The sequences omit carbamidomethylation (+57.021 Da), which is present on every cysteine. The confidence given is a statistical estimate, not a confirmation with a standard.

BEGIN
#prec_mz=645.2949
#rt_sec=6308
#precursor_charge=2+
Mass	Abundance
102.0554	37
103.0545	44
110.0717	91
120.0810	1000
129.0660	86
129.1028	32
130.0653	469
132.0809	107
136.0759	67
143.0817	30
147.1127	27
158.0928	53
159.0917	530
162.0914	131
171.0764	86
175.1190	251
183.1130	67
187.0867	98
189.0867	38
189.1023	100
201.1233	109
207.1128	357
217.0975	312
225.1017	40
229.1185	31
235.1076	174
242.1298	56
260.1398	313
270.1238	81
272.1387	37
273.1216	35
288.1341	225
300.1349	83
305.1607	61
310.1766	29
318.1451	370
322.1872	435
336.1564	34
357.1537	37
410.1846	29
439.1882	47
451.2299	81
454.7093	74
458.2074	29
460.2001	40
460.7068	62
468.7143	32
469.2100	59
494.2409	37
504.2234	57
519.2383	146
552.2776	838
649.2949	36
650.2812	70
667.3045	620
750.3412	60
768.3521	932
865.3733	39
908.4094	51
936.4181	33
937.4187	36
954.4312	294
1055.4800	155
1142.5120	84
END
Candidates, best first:
* FSTWTN[+0.9840]TEFR: confident, 99%
Modifications: deamidation on N6
Molecular formula: C59H80N14O19
Monoisotopic mass: 1288.5724 Da
Bonds covered: 9 of 9
Protein match: Epoxide hydrolase 1 (EPHX1, P07099)
Peak identities: {"102.0554": "immonium E", "120.0810": "immonium F", "158.0928": "y1-NH3", "159.0917": "immonium W", "171.0764": "int ST-H2O", "175.1190": "y1", "189.0867": "int ST", "207.1128": "a2", "217.0975": "b2-H2O", "235.1076": "b2", "260.1398": "int TW-CO", "270.1238": "int TW-H2O", "288.1341": "int TW", "305.1607": "y2-NH3", "318.1451": "b3-H2O", "322.1872": "y2", "336.1564": "b3", "451.2299": "y3", "468.7143": "y7-H2O^2+", "469.2100": "y7-NH3^2+", "504.2234": "b4-H2O", "519.2383": "y8-H2O^2+", "552.2776": "y4", "649.2949": "y5-H2O", "650.2812": "y5-NH3", "667.3045": "y5", "750.3412": "y6-H2O", "768.3521": "y6", "936.4181": "y7-H2O", "937.4187": "y7-H2O 13C", "954.4312": "y7", "1055.4800": "y8", "1142.5120": "y9"}

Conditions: The sample was prepared from Homo sapiens. Protease used: trypsin. These are HCD spectra.